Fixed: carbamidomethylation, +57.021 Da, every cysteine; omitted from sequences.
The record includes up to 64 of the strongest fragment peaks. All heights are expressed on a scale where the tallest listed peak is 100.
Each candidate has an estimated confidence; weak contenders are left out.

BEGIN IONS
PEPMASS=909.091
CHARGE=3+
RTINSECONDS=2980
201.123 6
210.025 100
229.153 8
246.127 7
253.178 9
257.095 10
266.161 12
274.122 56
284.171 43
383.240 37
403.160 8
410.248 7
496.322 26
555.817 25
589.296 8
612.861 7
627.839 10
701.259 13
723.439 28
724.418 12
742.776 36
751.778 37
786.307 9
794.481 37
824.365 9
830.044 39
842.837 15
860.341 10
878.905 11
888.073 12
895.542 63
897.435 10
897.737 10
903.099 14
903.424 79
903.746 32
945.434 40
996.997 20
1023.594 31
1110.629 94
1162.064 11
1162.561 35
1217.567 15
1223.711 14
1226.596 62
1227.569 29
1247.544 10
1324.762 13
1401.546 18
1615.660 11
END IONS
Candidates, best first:
- LCESNEGHQCGETLSQTANLLVHK [0.99]
PTMs: only the fixed ones | Formula: C111H181N35O41S2 | Stretches of unproven order: L1-C2, S4-E6, G7-E12, N19-L20, H23-K24
Labelled peaks:
- internal-LS, 201.123
- a2, 246.127
- y2-H2O, 266.161
- b2, 274.122
- y2, 284.171
- y3, 383.240
- b3, 403.160
- y4, 496.322
- y10++, 555.817
- b12++, 701.259
- y6, 723.439
- b13-H2O++, 742.776
- b13++, 751.778
- y7, 794.481
- b15-H2O++, 842.837
- y8, 895.542
- parent-H2O+++, 903.099
- parent-NH3+++, 903.424
- y18++, 996.997
- y9, 1023.594
- y10, 1110.629
- y21++, 1162.064
- y22-H2O++, 1217.567
- y11, 1223.711
- y22++, 1226.596
- y12, 1324.762
- b14, 1615.660

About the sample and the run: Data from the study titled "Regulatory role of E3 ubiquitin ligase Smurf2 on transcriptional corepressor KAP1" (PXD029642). Origin (species): Homo sapiens. Sample conditions: strain: HEK293T; material: cells; genotype: FLAG-KAP1 overexpression. Protease for the digest: trypsin. How were the spectra acquired? On Q Exactive, using HCD.